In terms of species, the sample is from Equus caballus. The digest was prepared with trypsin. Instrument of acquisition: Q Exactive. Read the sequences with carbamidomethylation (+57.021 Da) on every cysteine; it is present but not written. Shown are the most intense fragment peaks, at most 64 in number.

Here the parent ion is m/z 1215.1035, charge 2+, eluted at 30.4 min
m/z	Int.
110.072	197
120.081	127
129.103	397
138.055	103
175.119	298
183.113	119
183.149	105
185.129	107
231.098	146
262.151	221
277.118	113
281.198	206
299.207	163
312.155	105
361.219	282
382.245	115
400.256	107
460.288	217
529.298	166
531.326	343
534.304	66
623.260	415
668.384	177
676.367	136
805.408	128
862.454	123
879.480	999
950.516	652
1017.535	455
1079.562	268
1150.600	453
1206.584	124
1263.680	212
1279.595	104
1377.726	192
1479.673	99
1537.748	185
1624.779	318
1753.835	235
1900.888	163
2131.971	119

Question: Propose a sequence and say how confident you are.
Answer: KAVTEFESCNLAEAPNHAVVSR (firm, 99%)

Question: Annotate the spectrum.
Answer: y8 879.480 | y9 950.516 | y11 1150.600 | y5 531.326 | y15 1624.779 | y1 175.119 | y3 361.219 | y10 1079.562 | y16 1753.835 | y2 262.151 | y4 460.288 | y12 1263.680 | b3-H2O 281.198 | H immonium 110.072 | y13 1377.726 | y14 1537.748 | y6 668.384 | b5 529.298 | y17 1900.888 | b3 299.207 | internal-TE 231.098 | b6 676.367 | b7 805.408 | F immonium 120.081 | precursor-NH3++ 1206.584 | y8-NH3 862.454 | b2-NH3 183.113 | b4-H2O 382.245 | internal-EF 277.118 | internal-LA 185.129 | b4 400.256 | b11 1279.595 | b13 1479.673

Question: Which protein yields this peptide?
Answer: Transferrin (O97973), residues 25 to 46; number of other genes with the same peptide: 1.

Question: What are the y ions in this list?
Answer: y1, y2, y3, y4, y5, y6, y8, y9, y10, y11, y12, y13, y14, y15, y16 and y17.